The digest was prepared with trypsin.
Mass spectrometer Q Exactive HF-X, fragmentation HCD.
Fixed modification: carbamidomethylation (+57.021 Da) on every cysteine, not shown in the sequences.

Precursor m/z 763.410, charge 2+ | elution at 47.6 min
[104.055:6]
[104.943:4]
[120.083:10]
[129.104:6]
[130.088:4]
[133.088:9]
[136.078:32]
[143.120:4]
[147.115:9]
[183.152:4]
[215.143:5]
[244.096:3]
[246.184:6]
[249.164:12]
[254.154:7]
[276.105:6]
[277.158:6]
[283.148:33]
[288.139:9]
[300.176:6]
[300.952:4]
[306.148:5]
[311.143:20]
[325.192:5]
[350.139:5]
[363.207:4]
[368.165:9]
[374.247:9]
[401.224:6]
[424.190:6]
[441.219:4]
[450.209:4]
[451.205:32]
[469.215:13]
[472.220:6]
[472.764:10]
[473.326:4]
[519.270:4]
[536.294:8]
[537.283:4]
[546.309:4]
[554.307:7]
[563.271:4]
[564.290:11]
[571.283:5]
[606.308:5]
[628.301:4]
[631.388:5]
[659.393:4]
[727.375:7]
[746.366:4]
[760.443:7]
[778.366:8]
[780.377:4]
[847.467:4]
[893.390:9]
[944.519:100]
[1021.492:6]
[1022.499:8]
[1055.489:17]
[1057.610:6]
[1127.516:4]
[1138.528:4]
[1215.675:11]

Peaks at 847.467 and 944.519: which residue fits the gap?
Gap of 97.052 observed, consistent with residue mass 97.053 for proline (P).

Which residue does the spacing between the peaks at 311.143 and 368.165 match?
Gap: 57.022 | Match: glycine (G) | Residue mass: 57.021

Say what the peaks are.
| m/z | ion |
|---|---|
| 944.52 | y10 |
| 283.15 | a2 |
| 136.08 | imm Y |
| 451.21 | b4-18 |
| 311.14 | b2 |
| 469.22 | b4 |
| 1215.68 | y13 |
| 564.29 | b5-18 |
| 120.08 | imm F |
| 472.76 | y10^2+ |
| 368.17 | b3 |
| 288.14 | internal FGT-18 |
| 147.12 | y1 |
| 374.25 | y4 |
| 1057.61 | y11 |
| 129.10 | y1-18 |
| 631.39 | y7 |
| 306.15 | internal FGT |
| 215.14 | internal TI |
| 571.28 | internal PTDSAV |
| 847.47 | y9 |
| 130.09 | y1-17 |
| 441.22 | a4 |

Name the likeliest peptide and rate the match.
YFGTIPTDSAVGVAK 0.99